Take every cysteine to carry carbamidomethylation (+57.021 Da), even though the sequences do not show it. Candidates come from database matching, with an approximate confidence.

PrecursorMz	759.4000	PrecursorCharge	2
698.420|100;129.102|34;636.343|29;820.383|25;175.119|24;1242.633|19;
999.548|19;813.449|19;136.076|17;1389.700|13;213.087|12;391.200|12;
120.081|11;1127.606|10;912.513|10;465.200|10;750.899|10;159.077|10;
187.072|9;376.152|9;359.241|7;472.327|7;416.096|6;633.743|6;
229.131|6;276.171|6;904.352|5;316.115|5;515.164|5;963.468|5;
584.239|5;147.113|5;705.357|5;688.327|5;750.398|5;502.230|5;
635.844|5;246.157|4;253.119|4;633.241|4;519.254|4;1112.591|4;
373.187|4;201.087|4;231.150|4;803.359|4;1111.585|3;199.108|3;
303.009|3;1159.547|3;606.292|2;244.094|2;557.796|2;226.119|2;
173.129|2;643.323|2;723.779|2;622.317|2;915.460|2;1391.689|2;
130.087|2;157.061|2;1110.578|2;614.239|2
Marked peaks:
  698.42 y6
  820.38 b7
  175.12 y1
  1242.63 y11
  999.55 y9
  813.45 y7
  1389.70 y12
  213.09 internal DP
  391.20 b3
  120.08 imm. F
  1127.61 y10
  912.51 y8
  359.24 y3
  472.33 y4
  229.13 y2-NH3
  276.17 b2
  705.36 b6
  688.33 b6-NH3
  750.40 prec-H2O 2+
  502.23 b4-NH3
  246.16 y2
  519.25 b4
  373.19 b3-H2O
  803.36 b7-NH3
  606.29 b5
  244.09 internal DQ
  1110.58 y10-NH3
Match: KFDQSVDPEIIAR
ID confidence: near certain, 99%
Elemental formula: C67H108N18O22
Precursor error: -2.0 ppm
Share of listed intensity explained: 60%
Backbone bonds with an ion: 11 of 12
From protein: ATP-dependent zinc metalloprotease YME1L1 (YME1L1, Q96TA2)
Location: 524-536
Protein's organism: Homo sapiens

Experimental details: This one is from Homo sapiens. Precursors were fragmented using HCD.